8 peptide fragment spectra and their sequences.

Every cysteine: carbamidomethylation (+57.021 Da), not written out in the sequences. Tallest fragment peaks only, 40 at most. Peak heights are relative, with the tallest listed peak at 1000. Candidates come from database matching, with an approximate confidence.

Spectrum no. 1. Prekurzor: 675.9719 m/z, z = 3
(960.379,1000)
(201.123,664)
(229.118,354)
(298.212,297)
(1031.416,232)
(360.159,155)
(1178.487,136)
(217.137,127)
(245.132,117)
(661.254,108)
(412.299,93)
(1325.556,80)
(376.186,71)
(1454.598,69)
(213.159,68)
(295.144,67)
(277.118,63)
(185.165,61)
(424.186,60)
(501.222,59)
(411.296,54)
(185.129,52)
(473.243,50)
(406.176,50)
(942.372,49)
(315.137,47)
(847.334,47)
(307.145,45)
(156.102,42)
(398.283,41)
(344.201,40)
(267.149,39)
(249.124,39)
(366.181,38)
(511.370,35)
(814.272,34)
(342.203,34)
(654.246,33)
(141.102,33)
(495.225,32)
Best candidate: DIMLVEFFAP[+15.9949]WCGHCK (confidence 90%); alternatively DIMLVEFFAPW[+15.9949]CGHCK (confidence 10%)
Molecular formula: C92H132N22O24S3
Calculated mass: 2024.8947 Da
Species: Nematostella vectensis
What each peak is, assuming the first: internal-LV-CO (185.165) | a2 (201.123) | internal-LV (213.159) | internal-IM-CO (217.137) | b2 (229.118) | internal-IM (245.132) | internal-EF-CO (249.124) | internal-FF-CO (267.149) | internal-EF (277.118) | internal-FF (295.144) | y2 (307.145) | internal-LVE (342.203) | internal-MLV (344.201) | b3 (360.159) | internal-FFA (366.181) | internal-VEF (376.186) | internal-EFF-H2O (406.176) | internal-EFF (424.186) | b4 (473.243) | internal-EFFA (495.225) | y4 (501.222) | internal-P[+15.9949]WCGH (654.246) | y5 (661.254) | internal-P[+15.9949]WCGHC (814.272) | y6 (847.334) | y7 (960.379) | y8 (1031.416) | y9 (1178.487) | y10 (1325.556) | y11 (1454.598)

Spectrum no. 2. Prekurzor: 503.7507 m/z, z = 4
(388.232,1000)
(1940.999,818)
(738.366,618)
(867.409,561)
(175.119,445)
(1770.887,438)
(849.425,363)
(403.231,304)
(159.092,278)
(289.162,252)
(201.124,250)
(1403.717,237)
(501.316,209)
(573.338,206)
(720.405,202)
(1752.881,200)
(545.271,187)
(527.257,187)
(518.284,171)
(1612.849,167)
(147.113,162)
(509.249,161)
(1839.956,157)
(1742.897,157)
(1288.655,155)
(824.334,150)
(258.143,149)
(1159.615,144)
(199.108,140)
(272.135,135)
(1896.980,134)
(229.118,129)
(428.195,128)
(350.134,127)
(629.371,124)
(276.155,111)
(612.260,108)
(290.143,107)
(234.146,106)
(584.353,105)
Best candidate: DKFMSPEEAKEFGLIDR (confidence 90%)
Molecular formula: C89H138N22O29S
Calculated mass: 2010.9721 Da
Species: Nematostella vectensis
What each peak is: y1 (175.119) | y2-H2O (272.135) | y2 (290.143) | y3 (403.231) | y5 (573.338) | y6 (720.405) | y10-H2O (1159.615) | y11-H2O (1288.655) | y12 (1403.717)

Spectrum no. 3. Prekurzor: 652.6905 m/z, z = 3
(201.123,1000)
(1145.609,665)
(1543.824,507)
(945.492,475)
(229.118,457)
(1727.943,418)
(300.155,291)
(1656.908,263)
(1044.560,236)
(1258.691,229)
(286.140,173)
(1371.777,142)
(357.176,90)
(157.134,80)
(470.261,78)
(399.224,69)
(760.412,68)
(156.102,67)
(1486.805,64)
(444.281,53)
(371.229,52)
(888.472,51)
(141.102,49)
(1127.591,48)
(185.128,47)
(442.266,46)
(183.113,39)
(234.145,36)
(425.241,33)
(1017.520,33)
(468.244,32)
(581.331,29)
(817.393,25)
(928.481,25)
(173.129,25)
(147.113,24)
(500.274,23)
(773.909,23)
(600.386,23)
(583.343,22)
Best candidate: DIALGDLITVGQCRPLSK (confidence 99%)
Molecular formula: C84H146N24O27S
Calculated mass: 1955.0510 Da
Species: Nematostella vectensis
What each peak is: y1 (147.113) | internal-IA-CO (157.134) | internal-IA (185.128) | a2 (201.123) | b2 (229.118) | y2 (234.145) | internal-LGD (286.140) | b3 (300.155) | internal-ALGD (357.176) | internal-ITVG (371.229) | internal-LGDL (399.224) | a5 (442.266) | y4 (444.281) | b5 (470.261) | y5 (600.386) | y6 (760.412) | y7 (888.472) | y8 (945.492) | y9 (1044.560) | y10-H2O (1127.591) | y10 (1145.609) | y11 (1258.691) | y12 (1371.777) | y13 (1486.805) | y14 (1543.824) | y15 (1656.908) | y16 (1727.943)

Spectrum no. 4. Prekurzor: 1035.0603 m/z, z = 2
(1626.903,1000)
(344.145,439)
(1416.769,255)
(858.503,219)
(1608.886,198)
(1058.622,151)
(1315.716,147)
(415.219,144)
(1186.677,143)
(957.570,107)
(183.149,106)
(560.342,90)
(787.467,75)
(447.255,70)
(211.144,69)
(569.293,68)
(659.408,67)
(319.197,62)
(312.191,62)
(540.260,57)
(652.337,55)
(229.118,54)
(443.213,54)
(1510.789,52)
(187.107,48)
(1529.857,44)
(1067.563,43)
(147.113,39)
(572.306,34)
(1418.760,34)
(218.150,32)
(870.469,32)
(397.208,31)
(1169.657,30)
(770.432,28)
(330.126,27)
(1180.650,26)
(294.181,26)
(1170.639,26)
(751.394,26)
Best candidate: IDDVPITEQTVAQVLQTAK (confidence 99%)
Molecular formula: C90H153N23O32
Calculated mass: 2068.1052 Da
Species: Nematostella vectensis
What each peak is: y1 (147.113) | internal-PI-CO (183.149) | internal-PI (211.144) | y2 (218.150) | b2 (229.118) | internal-PIT-H2O (294.181) | internal-PIT (312.191) | y3 (319.197) | b3 (344.145) | a4 (415.219) | b4 (443.213) | y4 (447.255) | b5 (540.260) | y5 (560.342) | internal-PITEQ (569.293) | y6 (659.408) | y7 (787.467) | y8 (858.503) | y9 (957.570) | y10 (1058.622) | y11-NH3 (1169.657) | y11 (1186.677) | y12 (1315.716) | y13 (1416.769) | y14 (1529.857) | y15-H2O (1608.886) | y15 (1626.903)

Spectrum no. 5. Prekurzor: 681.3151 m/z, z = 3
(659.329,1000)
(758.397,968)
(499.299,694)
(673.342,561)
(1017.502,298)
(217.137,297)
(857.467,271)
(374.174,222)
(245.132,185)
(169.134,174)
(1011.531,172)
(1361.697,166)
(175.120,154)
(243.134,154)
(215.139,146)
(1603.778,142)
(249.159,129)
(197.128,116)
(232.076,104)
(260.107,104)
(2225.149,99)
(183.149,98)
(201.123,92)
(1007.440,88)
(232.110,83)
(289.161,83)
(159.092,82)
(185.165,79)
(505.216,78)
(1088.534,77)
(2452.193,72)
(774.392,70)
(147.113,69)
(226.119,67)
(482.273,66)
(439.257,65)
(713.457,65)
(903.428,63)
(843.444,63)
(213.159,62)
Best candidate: MLEMFGSGTACVVCPINR (confidence 99%)
Molecular formula: C85H140N24O26S4
Calculated mass: 2040.9253 Da
Species: Nematostella vectensis
What each peak is: y1 (175.120) | internal-LE-CO (215.139) | a2 (217.137) | internal-AC (232.076) | internal-CV-CO (232.110) | internal-LE (243.134) | b2 (245.132) | internal-CV (260.107) | y2 (289.161) | b3 (374.174) | y4-NH3 (482.273) | y4 (499.299) | b4 (505.216) | y5 (659.329) | y6 (758.397) | y7 (857.467) | b10-H2O (1007.440) | y8 (1017.502) | y9 (1088.534)

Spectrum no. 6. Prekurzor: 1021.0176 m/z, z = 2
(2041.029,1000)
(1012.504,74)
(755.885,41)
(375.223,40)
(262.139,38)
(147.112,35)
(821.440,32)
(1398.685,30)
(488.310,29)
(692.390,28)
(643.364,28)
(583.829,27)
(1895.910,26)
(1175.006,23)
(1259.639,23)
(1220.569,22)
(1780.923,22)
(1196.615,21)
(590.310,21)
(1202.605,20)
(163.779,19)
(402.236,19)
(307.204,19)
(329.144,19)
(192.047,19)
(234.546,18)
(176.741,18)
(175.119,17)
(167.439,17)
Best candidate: KLGGGMVDSFLDEGFLLDK (confidence 90%)
Molecular formula: C92H145N21O29S
Calculated mass: 2040.0238 Da
What each peak is: y1 (147.112) | y2 (262.139) | y3 (375.223) | y4 (488.310) | b7 (643.364) | y6 (692.390) | y7 (821.440) | precursor-NH3 2+ (1012.504) | y10 (1196.615) | b12-H2O (1202.605) | y12 (1398.685) | y18-NH3 (1895.910) | precursor (2041.029)

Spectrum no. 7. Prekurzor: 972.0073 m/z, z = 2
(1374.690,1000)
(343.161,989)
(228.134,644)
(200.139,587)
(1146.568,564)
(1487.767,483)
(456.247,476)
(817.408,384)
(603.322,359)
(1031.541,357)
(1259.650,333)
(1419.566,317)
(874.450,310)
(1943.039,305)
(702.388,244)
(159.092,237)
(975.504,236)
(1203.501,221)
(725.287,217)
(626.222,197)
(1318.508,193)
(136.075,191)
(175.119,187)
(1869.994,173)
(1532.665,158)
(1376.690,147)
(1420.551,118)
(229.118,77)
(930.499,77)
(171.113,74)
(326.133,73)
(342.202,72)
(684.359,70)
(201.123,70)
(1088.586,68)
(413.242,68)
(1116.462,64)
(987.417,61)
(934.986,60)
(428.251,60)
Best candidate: NIDLIDLDTIDVSNLNR (confidence 99%)
Molecular formula: C82H139N23O31
Calculated mass: 1942.0007 Da
Species: Nematostella vectensis
What each peak is: y1 (175.119) | a2 (200.139) | internal-ID-CO (201.123) | b2 (228.134) | internal-ID (229.118) | b3-NH3 (326.133) | internal-IDL (342.202) | b3 (343.161) | a4 (428.251) | b4 (456.247) | y5 (603.322) | b6 (684.359) | y6 (702.388) | y7 (817.408) | y8 (930.499) | y9 (1031.541) | y10 (1146.568) | y11 (1259.650) | y12 (1374.690) | y13 (1487.767)

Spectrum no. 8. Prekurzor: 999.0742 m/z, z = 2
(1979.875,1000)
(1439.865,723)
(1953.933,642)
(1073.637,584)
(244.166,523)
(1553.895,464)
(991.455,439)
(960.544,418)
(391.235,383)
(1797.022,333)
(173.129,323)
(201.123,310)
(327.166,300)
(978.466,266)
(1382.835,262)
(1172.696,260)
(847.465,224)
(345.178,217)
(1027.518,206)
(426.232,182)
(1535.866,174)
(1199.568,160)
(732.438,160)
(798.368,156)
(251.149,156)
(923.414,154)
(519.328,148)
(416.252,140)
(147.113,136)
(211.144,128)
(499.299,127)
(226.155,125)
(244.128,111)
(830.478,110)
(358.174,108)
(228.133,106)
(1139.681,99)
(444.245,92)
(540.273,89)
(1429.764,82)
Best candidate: TVSGVNGPLVILDNVKFPK (confidence 99%)
Molecular formula: C92H153N23O26
Calculated mass: 1996.1357 Da
Species: Nematostella vectensis
What each peak is: y1 (147.113) | a2 (173.129) | b2 (201.123) | internal-PL (211.144) | y2-H2O (226.155) | internal-VSG (244.128) | y2 (244.166) | b4-H2O (327.166) | b4 (345.178) | internal-SGVN (358.174) | y3 (391.235) | a5 (416.252) | b5-H2O (426.232) | b5 (444.245) | y4 (519.328) | b6-H2O (540.273) | y6 (732.438) | y7 (847.465) | y8 (960.544) | y9 (1073.637) | y10 (1172.696) | y12 (1382.835) | y13 (1439.865) | y14 (1553.895) | y17 (1797.022)

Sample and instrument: The origin of the sample is Nematostella vectensis. The study compares proteomes, especially toxin abundances, across life stages of the sea anemone Nematostella vectensis. Unfertilized eggs (4 replicates) were re-run separately from other stages to avoid carry-over of abundant adult toxins, and one adult female sample was re-run for comparability with the earlier dataset. The proteins were cleaved with trypsin. Source instrument: Q Exactive. Fragments with a clear isotope pattern were recalculated as singly charged ions.